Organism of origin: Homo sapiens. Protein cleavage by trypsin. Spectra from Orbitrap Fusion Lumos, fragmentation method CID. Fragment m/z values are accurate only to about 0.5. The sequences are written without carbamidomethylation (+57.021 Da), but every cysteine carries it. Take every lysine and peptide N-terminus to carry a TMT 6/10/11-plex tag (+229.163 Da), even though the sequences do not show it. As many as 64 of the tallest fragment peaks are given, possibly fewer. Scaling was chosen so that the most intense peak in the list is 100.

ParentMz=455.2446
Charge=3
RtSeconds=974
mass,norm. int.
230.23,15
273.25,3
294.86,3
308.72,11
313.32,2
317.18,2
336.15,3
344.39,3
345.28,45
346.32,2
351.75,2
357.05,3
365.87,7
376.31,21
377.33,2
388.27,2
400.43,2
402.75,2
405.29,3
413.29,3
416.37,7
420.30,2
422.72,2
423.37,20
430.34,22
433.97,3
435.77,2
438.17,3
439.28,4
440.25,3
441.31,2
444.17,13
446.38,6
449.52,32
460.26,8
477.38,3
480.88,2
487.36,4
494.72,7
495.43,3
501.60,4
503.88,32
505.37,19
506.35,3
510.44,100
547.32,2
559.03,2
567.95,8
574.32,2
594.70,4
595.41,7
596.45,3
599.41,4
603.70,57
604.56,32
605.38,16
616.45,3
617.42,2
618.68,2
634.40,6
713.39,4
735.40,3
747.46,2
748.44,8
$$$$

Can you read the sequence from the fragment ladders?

Precursor (3+) at m/z 455.2446: neutral mass 1362.712 Da.

y ions: C-terminus first, starting mass water plus a proton (19.018):
y1 376.31: +357.29 = K(+229.16)
y2 505.37: +129.06 = E
y3 634.40: +129.03 = E
y4 748.44: +114.04 = N
Intact peptide (MH+) less the final y ion: 615.28 = a gap, not read here

Start at 1.007 (a proton) and follow the b series from the N-terminus:
b1 345.28: +344.27 = D with the terminal +229.16
b2 460.26: +114.98 = D

Between the cleavages of b 460.26 and y 748.44, by the precursor mass: 156.03 = R

The peptide in the match is DDRNEEK, at 1362.715 Da by calculation.

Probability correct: 0.99
Assignments:
y1 376.31
y2 505.37
y3 634.40
y4 748.44
y6++ 510.44
b1 345.28
b2 460.26
b3++ 308.72
b5++ 430.34
b6++ 494.72
y2-H2O 487.36
p-H2O+++ 449.52
y1 isotope 377.33
y2 isotope 506.35